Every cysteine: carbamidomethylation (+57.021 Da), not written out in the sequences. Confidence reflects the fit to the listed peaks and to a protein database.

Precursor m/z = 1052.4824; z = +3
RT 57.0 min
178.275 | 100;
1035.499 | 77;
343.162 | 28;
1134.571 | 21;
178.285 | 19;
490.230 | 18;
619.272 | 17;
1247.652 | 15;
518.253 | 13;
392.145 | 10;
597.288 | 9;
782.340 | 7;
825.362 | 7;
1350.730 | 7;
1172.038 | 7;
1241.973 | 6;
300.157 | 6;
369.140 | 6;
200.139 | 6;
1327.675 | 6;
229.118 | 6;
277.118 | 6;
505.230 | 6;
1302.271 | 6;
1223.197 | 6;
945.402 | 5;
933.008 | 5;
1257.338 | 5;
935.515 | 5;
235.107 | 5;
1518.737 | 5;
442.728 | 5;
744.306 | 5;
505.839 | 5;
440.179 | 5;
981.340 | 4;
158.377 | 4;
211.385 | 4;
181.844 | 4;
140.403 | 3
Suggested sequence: [Carbamyl]-AIDFEYYGYLDEDDGVIVPLEQEYEK
Estimated confidence: toss-up
Fragment assignments: 200.14: a(2); 229.12: internal-ID; 277.12: internal-FE; 343.16: b(3); 392.15: internal-DFE; 440.18: internal-FEY; 490.23: b(4); 505.23: internal-IDFE; 518.25: y(8)^2; 597.29: internal-PLEQE; 619.27: b(5); 782.34: b(6); 825.36: y(6); 945.40: b(7); 1035.50: y(8); 1134.57: y(9); 1247.65: y(10)

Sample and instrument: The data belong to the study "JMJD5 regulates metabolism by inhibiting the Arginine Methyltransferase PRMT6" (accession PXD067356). The study's record names Homo sapiens and Mus musculus. The sample: genotype: JMJD5 catalytically dead mutant. Peptides were produced with trypsin as the protease. MS2 spectra: HCD, acquired on Orbitrap Fusion Lumos.